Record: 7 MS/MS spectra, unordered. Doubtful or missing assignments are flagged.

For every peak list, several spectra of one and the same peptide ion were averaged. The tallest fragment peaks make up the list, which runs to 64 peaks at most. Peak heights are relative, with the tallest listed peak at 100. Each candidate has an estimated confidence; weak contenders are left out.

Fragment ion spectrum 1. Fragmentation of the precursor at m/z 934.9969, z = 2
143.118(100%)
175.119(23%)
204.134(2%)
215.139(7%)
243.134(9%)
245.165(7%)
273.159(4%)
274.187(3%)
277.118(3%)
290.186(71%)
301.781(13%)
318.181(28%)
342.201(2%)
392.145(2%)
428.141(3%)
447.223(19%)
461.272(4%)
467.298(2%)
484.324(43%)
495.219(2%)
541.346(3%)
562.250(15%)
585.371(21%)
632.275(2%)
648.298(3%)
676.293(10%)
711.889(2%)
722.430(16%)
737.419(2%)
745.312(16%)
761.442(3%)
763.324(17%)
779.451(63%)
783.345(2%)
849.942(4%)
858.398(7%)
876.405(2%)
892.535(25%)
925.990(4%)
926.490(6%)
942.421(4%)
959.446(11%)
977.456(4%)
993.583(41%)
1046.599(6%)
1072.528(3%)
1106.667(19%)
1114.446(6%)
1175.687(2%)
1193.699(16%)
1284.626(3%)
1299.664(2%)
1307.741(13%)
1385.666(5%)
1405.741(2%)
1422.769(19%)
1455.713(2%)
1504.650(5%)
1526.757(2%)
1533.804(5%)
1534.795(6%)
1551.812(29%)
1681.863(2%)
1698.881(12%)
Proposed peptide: [+57.0215]-IFEDNSLTIGHTPLVR, probability 99%
Fragment ions: a1 = 143.118, a2 = 290.186, y7 = 779.451, y4 = 484.324, y9 = 993.583, y14 = 1551.812, b2 = 318.181, y8 = 892.535, y1 = 175.119, y5 = 585.371, y13 = 1422.769, b3 = 447.223, y10 = 1106.667, b6 = 763.324, y6 = 722.430, y11 = 1193.699, b6-H2O = 745.312, b4 = 562.250, y12 = 1307.741, y15 = 1698.881, b8-H2O = 959.446, b5 = 676.293, internal LT = 215.139, b7-H2O = 858.398, y14-NH3 = 1534.795, p-NH3^2+ = 926.490, y14-H2O = 1533.804, b12 = 1385.666, y15^2+ = 849.942, p-H2O^2+ = 925.990, b8 = 977.456, y7-H2O = 761.442, y2 = 274.187, a5 = 648.298, internal FE = 277.118, b11 = 1284.626, b9-H2O = 1072.528, y15-NH3 = 1681.863, internal FED = 392.145, y13-NH3 = 1405.741, y13^2+ = 711.889, y11-H2O = 1175.687, b7 = 876.405, y4-NH3 = 467.298

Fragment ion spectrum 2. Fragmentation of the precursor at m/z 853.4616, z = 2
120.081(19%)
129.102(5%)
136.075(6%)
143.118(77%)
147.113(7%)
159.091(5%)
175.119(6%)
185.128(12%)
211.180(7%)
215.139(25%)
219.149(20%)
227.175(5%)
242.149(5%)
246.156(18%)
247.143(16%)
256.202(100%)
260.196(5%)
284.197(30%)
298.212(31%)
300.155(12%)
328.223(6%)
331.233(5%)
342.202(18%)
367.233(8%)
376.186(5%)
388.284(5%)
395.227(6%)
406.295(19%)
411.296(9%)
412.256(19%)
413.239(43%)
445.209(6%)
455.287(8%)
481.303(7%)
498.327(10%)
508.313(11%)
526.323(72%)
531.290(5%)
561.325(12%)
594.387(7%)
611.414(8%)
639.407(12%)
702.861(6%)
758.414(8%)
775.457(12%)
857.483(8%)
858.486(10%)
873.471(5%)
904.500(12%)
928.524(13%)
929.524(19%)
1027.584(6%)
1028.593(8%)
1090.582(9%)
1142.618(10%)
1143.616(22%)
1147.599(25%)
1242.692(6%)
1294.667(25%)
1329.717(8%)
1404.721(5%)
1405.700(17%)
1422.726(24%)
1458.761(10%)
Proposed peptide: [+57.0215]-LIQFGWETITEALK, probability 99%
Fragment ions: a2 = 256.202, a1 = 143.118, b2 = 284.197, y10 = 1147.599, y11 = 1294.667, internal TI = 215.139, y12 = 1422.726, b3 = 412.256, immonium F = 120.081, y12-NH3 = 1405.700, y5 = 561.325, internal AL = 185.128, y8 = 904.500, y7 = 775.457, y9 = 1090.582, y1 = 147.113, b3-NH3 = 395.227, y12-H2O^2+ = 702.861, immonium W = 159.091, y1-H2O = 129.102, y3 = 331.233, y12-H2O = 1404.721, y2 = 260.196, internal IQ = 242.149

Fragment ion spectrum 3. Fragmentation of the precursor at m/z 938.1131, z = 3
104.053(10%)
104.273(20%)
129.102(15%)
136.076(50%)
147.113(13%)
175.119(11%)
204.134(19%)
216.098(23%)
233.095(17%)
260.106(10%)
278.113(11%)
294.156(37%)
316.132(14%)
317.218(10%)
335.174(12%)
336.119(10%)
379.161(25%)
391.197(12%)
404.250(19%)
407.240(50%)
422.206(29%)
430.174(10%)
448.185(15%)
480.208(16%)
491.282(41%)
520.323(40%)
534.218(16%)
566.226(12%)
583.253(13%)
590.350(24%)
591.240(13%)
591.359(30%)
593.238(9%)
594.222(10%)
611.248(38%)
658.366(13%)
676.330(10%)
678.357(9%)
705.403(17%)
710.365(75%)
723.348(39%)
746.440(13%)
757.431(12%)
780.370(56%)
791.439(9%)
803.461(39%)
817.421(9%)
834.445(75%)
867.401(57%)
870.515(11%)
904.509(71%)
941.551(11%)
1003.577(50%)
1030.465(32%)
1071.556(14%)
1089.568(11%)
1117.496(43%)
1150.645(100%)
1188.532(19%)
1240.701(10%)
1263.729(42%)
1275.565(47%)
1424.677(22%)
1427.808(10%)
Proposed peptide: [+43.0058]-LHLIANEPGTYDGISASYSGPGFSGMK, probability 99%
Fragment ions: b7 = 834.445, y9 = 867.401, y8 = 780.370, immonium Y = 136.076, b3 = 407.240, y13 = 1275.565, y11 = 1117.496, b4 = 520.323, y7 = 723.348, b2 = 294.156, y10 = 1030.465, b5 = 591.359, y4 = 422.206, b13 = 1424.677, y12 = 1188.532, b6 = 705.403, internal PGTYD = 534.218, a1 = 129.102, b10-H2O = 1071.556, y1 = 147.113, internal PGTYDG = 591.240, y3 = 335.174, b10 = 1089.568, internal YDG = 336.119, immonium M = 104.053, b7-NH3 = 817.421

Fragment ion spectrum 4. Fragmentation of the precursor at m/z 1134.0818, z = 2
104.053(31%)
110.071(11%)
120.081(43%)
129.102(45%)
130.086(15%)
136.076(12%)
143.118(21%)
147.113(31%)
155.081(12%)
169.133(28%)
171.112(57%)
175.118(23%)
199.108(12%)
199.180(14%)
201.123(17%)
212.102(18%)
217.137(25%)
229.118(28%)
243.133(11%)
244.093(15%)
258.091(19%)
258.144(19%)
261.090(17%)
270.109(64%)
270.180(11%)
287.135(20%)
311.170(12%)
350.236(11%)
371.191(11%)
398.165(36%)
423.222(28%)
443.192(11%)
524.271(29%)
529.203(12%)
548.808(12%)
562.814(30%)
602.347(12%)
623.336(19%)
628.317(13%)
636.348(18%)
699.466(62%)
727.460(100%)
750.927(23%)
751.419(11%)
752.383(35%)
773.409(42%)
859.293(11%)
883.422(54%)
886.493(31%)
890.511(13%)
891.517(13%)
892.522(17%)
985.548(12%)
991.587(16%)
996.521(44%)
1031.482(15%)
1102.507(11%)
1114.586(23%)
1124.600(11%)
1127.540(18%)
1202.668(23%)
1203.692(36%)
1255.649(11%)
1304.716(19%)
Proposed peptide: FKRPVVPGDQM[+15.9949]IMEVTFEK, probability 55%; FKRPVVPGDQMIM[+15.9949]EVTFEK, probability 45%
Fragment ions (first sequence): b6 = 727.460, internal PGD = 270.109, a6 = 699.466, y7 = 883.422, y1-H2O = 129.102, immonium F = 120.081, internal PGDQ = 398.165, y6 = 752.383, y1 = 147.113, immonium M = 104.053, b10^2+ = 562.814, y4 = 524.271, y3 = 423.222, y5 = 623.336, y2-H2O = 258.144, y1-NH3 = 130.086

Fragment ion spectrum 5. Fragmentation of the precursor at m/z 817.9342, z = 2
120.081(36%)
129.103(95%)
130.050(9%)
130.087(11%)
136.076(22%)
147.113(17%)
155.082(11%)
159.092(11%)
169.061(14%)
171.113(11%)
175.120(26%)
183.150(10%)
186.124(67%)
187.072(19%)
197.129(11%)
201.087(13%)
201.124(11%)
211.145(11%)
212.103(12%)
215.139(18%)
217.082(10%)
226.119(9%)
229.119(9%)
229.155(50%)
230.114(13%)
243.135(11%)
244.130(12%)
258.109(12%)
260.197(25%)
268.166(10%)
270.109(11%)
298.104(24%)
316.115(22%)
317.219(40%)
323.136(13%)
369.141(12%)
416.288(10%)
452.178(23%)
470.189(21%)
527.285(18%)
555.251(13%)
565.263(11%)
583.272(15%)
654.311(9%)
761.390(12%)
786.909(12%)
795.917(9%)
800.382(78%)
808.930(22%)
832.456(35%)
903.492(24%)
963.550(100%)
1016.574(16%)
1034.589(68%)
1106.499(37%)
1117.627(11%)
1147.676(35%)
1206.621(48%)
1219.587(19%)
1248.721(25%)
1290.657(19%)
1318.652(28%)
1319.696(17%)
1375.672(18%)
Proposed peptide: EGEATLAPSLDLVGKI plus a sodium ion in place of a proton (+21.982 Da), site not determined, probability 99%
Fragment ions: y9 = 963.550, y10 = 1034.589, y3 = 317.219, b11 = 1106.499, y11 = 1147.676, b13 = 1318.652, y12 = 1248.721, y2 = 260.197, b3-H2O = 298.104, b3 = 316.115, p-H2O^2+ = 808.930, b5-H2O = 470.189, b12 = 1219.587, b2 = 187.072, a13 = 1290.657, b14 = 1375.672, y10-H2O = 1016.574, b6-H2O = 583.272, b2-H2O = 169.061, b4-H2O = 369.141, internal GEA = 258.109, y4 = 416.288, b7-H2O = 654.311

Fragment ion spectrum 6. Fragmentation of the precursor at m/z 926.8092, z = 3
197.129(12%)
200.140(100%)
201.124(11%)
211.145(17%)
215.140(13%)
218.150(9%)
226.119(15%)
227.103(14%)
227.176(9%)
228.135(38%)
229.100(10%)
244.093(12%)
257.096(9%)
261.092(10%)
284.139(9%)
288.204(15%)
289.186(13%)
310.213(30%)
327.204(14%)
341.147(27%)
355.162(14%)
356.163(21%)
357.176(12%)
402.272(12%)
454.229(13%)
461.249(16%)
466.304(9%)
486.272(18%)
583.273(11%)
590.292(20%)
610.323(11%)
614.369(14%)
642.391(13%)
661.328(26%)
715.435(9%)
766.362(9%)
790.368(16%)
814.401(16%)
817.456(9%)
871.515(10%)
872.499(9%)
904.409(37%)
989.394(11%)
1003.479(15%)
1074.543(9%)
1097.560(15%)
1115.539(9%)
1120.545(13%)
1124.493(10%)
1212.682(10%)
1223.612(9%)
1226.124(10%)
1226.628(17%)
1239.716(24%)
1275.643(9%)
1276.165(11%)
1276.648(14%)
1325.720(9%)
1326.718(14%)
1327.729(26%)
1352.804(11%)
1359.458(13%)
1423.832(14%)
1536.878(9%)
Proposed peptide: NIVGSLMEVGAHNQ[+0.9840]PESWIAELLAAK, probability 60%; NIVGSLMEVGAHN[+0.9840]QPESWIAELLAAK, probability 30%
Fragment ions (first sequence): a2 = 200.140, b2 = 228.135, internal NQ[+0.9840]P = 341.147, y12 = 1327.729, y23^2+ = 1226.628, b3 = 327.204, y24^2+ M+1 = 1276.648, y3 = 289.186, b5-NH3 = 454.229, y4 = 402.272, internal EVGA = 357.176, y2-NH3 = 201.124, y24^2+ = 1276.165, b15-NH3^2+ = 766.362, y2 = 218.150, y7 = 715.435

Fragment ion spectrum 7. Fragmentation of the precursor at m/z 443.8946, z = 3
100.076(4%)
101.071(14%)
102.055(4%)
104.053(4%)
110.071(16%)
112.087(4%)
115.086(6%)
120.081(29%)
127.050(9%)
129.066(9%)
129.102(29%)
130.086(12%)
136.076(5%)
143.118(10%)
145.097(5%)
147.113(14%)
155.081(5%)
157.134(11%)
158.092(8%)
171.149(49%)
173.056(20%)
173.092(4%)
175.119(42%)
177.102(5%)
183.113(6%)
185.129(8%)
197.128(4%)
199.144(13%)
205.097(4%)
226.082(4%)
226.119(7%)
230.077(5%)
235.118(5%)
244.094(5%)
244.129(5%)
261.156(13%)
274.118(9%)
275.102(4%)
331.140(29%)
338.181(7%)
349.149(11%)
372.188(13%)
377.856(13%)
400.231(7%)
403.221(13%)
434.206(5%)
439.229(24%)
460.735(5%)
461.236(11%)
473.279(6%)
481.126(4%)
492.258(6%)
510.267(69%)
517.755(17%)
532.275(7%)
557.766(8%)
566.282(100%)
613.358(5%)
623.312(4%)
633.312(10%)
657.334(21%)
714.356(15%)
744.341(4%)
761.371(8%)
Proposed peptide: GAAAQAVQC[+57.0215]ANIR, probability 90%
Fragment ions: y1 = 175.119, a2 = 101.071, y5 = 633.312, b2 = 129.066, y6 = 761.371, y1-NH3 = 158.092, y4 = 473.279, y6-NH3 = 744.341, immonium R-NH3 = 112.087

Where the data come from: This sample is of Escherichia coli origin. The data were collected using HCD fragmentation.